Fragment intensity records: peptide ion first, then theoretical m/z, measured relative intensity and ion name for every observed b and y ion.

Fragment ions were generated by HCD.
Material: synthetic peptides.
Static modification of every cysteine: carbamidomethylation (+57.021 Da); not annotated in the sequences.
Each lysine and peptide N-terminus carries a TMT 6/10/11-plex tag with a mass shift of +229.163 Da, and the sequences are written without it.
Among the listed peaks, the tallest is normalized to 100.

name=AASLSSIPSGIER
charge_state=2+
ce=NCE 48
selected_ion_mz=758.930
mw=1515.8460
mz 175.119; rel 100; ann y1
mz 301.207; rel 89; ann b1
mz 459.276; rel 86; ann b3
mz 372.244; rel 62; ann b2
mz 659.393; rel 48; ann b5
mz 572.361; rel 42; ann b4
mz 746.425; rel 33; ann b6
mz 658.352; rel 24; ann y6
mz 304.162; rel 13; ann y2
mz 474.267; rel 10; ann y4
mz 561.299; rel 5; ann y5
mz 771.436; rel 4; ann y7
mz 417.246; rel 3; ann y3
mz 858.468; rel 3; ann y8
mz 859.509; rel 3; ann b7
mz 945.500; rel 3; ann y9
mz 1216.653; rel 3; ann y12
mz 1058.584; rel 2; ann y10
mz 1145.616; rel 2; ann y11
//

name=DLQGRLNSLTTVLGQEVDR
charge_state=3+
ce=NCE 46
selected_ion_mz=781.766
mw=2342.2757
mz 175.119; rel 100; ann y1
mz 345.197; rel 81; ann b1
mz 458.281; rel 36; ann b2
mz 586.340; rel 30; ann b3
mz 643.361; rel 19; ann b4
mz 389.214; rel 12; ann y3
mz 290.146; rel 9; ann y2
mz 703.337; rel 8; ann y6
mz 557.314; rel 7; ann b8(2+)
mz 816.421; rel 6; ann y7
mz 664.380; rel 5; ann b10(2+)
mz 400.235; rel 4; ann b5(2+)
mz 513.798; rel 4; ann b7(2+)
mz 518.257; rel 4; ann y4
mz 559.296; rel 3; ann y10(2+)
mz 613.856; rel 3; ann b9(2+)
mz 714.904; rel 3; ann b11(2+)
mz 915.489; rel 3; ann y8
mz 764.438; rel 2; ann b12(2+)
mz 799.462; rel 2; ann b5
mz 913.520; rel 2; ann b15(2+)
mz 1016.537; rel 2; ann y9
mz 1026.589; rel 2; ann b7
mz 1230.669; rel 2; ann y11
mz 1113.621; rel 1; ann b8
mz 1226.705; rel 1; ann b9
//

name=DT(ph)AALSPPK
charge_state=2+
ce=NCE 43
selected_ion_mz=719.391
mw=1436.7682
mz 376.276; rel 100; ann y1
mz 570.381; rel 86; ann y3
mz 473.328; rel 64; ann y2
mz 345.197; rel 50; ann b1
mz 657.413; rel 32; ann y4
mz 668.285; rel 8; ann b4
mz 526.211; rel 7; ann b2
mz 597.248; rel 5; ann b3
mz 841.534; rel 3; ann y6
mz 912.572; rel 3; ann y7
mz 781.369; rel 2; ann b5
//

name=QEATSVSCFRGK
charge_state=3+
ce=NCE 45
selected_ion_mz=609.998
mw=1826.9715
mz 376.276; rel 100; ann y1
mz 433.297; rel 100; ann y2
mz 487.271; rel 80; ann b2
mz 746.388; rel 71; ann b5
mz 358.229; rel 63; ann b1
mz 120.081; rel 61; ann F immonium
mz 558.308; rel 54; ann b3
mz 659.356; rel 45; ann b4
mz 735.882; rel 21; ann y11(2+)
mz 983.529; rel 18; ann y6
mz 1270.677; rel 17; ann y9
mz 671.361; rel 16; ann y10(2+)
mz 1169.630; rel 16; ann y8
mz 1470.757; rel 14; ann y11
mz 845.457; rel 13; ann b6
mz 635.842; rel 12; ann y9(2+)
mz 1341.715; rel 11; ann y10
mz 932.489; rel 10; ann b7
mz 585.319; rel 9; ann y8(2+)
mz 492.268; rel 7; ann y6(2+)
//

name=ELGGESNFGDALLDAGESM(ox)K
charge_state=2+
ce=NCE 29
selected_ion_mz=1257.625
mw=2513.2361
mz 1235.574; rel 100; ann b10
mz 867.444; rel 72; ann y6
mz 1647.806; rel 66; ann b14
mz 1279.677; rel 49; ann y10
mz 715.382; rel 37; ann b5
mz 916.457; rel 30; ann b7
mz 359.213; rel 29; ann b1
mz 1419.695; rel 29; ann b12
mz 472.297; rel 28; ann b2
mz 982.471; rel 28; ann y7
mz 1063.526; rel 28; ann b8
mz 1532.779; rel 25; ann b13
mz 376.276; rel 23; ann y1
mz 1306.611; rel 23; ann b11
mz 610.343; rel 21; ann y3
mz 1095.555; rel 21; ann y8
mz 796.407; rel 19; ann y5
mz 802.414; rel 17; ann b6
mz 1451.725; rel 16; ann y12
mz 529.318; rel 13; ann b3
mz 1208.639; rel 13; ann y9
mz 1718.844; rel 12; ann b15
mz 1904.907; rel 12; ann b17
mz 1120.547; rel 11; ann b9
mz 586.340; rel 10; ann b4
mz 1799.868; rel 8; ann y15
mz 523.311; rel 6; ann y2
mz 1394.703; rel 6; ann y11
mz 1598.793; rel 6; ann y13
mz 1078.523; rel 4; ann y19(2+)
mz 1712.836; rel 4; ann y14
mz 739.386; rel 3; ann y4
mz 1775.865; rel 3; ann b16
mz 1991.940; rel 2; ann b18
mz 1985.932; rel 1; ann y17
//

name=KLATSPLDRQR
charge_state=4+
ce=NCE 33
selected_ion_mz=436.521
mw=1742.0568
mz 480.318; rel 100; ann b5(2+)
mz 230.143; rel 60; ann y3(2+)
mz 175.119; rel 37; ann y1
mz 642.900; rel 23; ann b8(2+)
mz 386.278; rel 16; ann b3(2+)
mz 523.656; rel 14; ann b10(3+)
mz 294.218; rel 12; ann b1(2+)
mz 350.760; rel 12; ann b2(2+)
mz 480.969; rel 12; ann b9(3+)
mz 522.283; rel 12; ann y9(2+)
mz 578.825; rel 12; ann y10(2+)
mz 303.178; rel 7; ann y2
mz 392.725; rel 7; ann y6(2+)
mz 486.765; rel 7; ann y8(2+)
mz 585.387; rel 5; ann b7(2+)
mz 287.656; rel 2; ann y4(2+)
mz 459.279; rel 2; ann y3
//

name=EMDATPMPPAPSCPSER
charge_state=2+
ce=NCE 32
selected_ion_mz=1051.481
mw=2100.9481
mz 605.280; rel 100; ann b3
mz 1325.598; rel 67; ann y12
mz 1097.504; rel 63; ann y10
mz 777.365; rel 51; ann b5
mz 676.317; rel 42; ann b4
mz 359.213; rel 33; ann b1
mz 1005.458; rel 31; ann b7
mz 1497.682; rel 27; ann y14
mz 832.362; rel 26; ann y7
mz 175.119; rel 17; ann y1
mz 1000.452; rel 17; ann y9
mz 488.246; rel 16; ann y4
mz 490.253; rel 15; ann b2
mz 549.256; rel 9; ann y10(2+)
mz 1426.645; rel 9; ann y13
mz 874.418; rel 8; ann b6
mz 1228.545; rel 7; ann y11
mz 903.399; rel 5; ann y8
mz 1612.709; rel 5; ann y15
mz 1743.750; rel 5; ann y16
mz 1270.601; rel 4; ann b10
mz 735.309; rel 3; ann y6
mz 304.162; rel 2; ann y2
mz 1102.511; rel 2; ann b8
mz 1454.686; rel 2; ann b12
mz 1927.844; rel 2; ann b16
//

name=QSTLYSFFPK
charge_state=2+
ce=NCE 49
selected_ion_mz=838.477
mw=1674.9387
mz 445.261; rel 100; ann b2
mz 546.308; rel 99; ann b3
mz 473.328; rel 77; ann y2
mz 376.276; rel 55; ann y1
mz 659.393; rel 50; ann b4
mz 822.456; rel 20; ann b5
mz 909.488; rel 8; ann b6
mz 620.397; rel 4; ann y3
//

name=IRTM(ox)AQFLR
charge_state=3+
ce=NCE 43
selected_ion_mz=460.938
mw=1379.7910
mz 175.119; rel 100; ann y1
mz 343.254; rel 34; ann b1
mz 435.271; rel 33; ann y3
mz 634.367; rel 30; ann y5
mz 563.330; rel 26; ann y4
mz 473.771; rel 15; ann b6(2+)
mz 250.181; rel 14; ann b2(2+)
mz 288.203; rel 14; ann y2
mz 547.305; rel 9; ann b7(2+)
mz 300.705; rel 5; ann b3(2+)
mz 409.741; rel 4; ann b5(2+)
mz 374.223; rel 2; ann b4(2+)
mz 499.355; rel 1; ann b2
//